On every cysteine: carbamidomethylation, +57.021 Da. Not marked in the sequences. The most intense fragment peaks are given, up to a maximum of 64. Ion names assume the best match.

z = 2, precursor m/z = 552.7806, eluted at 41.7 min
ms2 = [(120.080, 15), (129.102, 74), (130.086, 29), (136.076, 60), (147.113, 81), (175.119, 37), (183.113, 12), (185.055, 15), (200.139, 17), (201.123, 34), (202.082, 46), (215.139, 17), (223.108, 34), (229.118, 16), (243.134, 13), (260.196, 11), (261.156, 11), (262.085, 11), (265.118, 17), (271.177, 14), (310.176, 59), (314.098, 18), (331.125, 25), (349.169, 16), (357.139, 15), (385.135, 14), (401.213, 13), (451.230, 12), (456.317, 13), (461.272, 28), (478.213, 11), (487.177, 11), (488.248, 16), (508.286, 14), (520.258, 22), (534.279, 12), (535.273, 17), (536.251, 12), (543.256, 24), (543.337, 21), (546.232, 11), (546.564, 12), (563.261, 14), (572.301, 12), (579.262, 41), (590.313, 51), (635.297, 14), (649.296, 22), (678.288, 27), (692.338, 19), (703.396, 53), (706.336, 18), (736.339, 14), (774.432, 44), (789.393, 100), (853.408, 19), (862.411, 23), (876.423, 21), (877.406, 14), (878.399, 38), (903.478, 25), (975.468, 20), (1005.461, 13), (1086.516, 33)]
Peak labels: y1 at 147.113; y2 at 260.196; y4 at 461.272; y5 at 590.313; y6 at 703.396; y7 at 774.432; y8 at 903.478; b2 at 202.082; b3 at 331.125; y1-H2O at 129.102; y1-NH3 at 130.086; y5-H2O at 572.301; b2-NH3 at 185.055; b3-NH3 at 314.098; b4-NH3 at 385.135
Best hit: SNEAIESNIK
Confidence in the match: very strong
Next best: none
Modifications: none
Formula: C45H77N13O19
Precursor error: +0.7 ppm
Intensity explained: 33%
Bonds covered: 7 of 9
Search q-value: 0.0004
Cleavage: one end was not made by the enzyme

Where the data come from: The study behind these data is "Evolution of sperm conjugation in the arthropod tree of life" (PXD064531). The protease used was trypsin. The spectra were recorded on Orbitrap Fusion Lumos.